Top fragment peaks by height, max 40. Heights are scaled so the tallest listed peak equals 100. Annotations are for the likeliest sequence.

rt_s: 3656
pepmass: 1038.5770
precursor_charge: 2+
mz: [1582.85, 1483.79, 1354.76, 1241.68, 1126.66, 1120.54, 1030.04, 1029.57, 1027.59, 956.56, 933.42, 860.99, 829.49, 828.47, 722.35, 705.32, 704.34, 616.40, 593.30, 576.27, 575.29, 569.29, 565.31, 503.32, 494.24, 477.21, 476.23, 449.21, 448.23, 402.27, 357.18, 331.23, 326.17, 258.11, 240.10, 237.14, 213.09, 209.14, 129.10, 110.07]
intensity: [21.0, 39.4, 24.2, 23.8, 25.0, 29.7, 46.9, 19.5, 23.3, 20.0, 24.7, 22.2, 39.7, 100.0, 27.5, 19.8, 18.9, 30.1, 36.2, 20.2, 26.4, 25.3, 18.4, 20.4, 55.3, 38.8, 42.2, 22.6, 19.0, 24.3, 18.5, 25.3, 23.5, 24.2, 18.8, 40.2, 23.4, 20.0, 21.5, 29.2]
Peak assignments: 331.23 y3+; 402.27 y4+; 503.32 y5+; 616.40 y6+; 258.11 b2+; 357.18 b3+; 494.24 b4+; 593.30 b5+; 722.35 b6+; 129.10 y1-H2O+; 240.10 b2-H2O+; 476.23 b4-H2O+; 477.21 b4-NH3+; 575.29 b5-H2O+; 576.27 b5-NH3+; 704.34 b6-H2O+; 705.32 b6-NH3+; 565.31 a5+; 1029.57 precursor-H2O++; 209.14 VH-CO internal; 213.09 PD internal; 237.14 VH internal; 326.17 PDL internal; 569.29 PDLTAA internal; 110.07 immonium H
First choice: QQ(deam)VHVELDVAKPDLTAALK (85%) or other (15%)
PTMs: deamidation on Q2
Formula: C92H154N24O30
Mass error: +6.3 ppm
Share of listed intensity explained: 58%
Protein's organism: Homo sapiens
Observed mass: 2075.139 Da
Stretches of unproven order: Q1-Q2, L7-D13, A17-K19

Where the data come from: The analysed material came from Homo sapiens. Sample details: clinical group: histologically normal; time: adult; material: spinal cord; extract: SDS-PAGE gel protein fractionation; method: gel fractionation, LTQ Orbitrap Elite; fraction: 15. The protein sample was treated with trypsin for digestion. Precursors were fragmented using HCD.